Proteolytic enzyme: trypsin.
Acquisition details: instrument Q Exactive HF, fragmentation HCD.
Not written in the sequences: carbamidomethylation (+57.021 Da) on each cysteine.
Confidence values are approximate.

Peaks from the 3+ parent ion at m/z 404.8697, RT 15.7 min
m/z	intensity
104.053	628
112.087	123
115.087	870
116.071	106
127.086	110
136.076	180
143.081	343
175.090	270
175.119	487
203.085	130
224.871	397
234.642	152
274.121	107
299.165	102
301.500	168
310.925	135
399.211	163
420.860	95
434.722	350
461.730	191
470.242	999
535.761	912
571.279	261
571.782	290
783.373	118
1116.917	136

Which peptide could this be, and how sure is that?
AAMAAAEEHRR
Match confidence: 0.99

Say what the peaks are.
104.053 (immonium M), 112.087 (immonium R-NH3), 115.087 (a2), 143.081 (b2), 175.090 (AM-CO internal), 175.119 (y1), 203.085 (AM internal), 234.642 (y3²⁺), 274.121 (b3), 299.165 (y4²⁺), 434.722 (y7²⁺), 461.730 (y8-NH3²⁺), 470.242 (y8²⁺), 535.761 (y9²⁺), 571.279 (y10²⁺), 571.782 (y10²⁺ isotope)

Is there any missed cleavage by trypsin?
1; cleavage was missed after R10.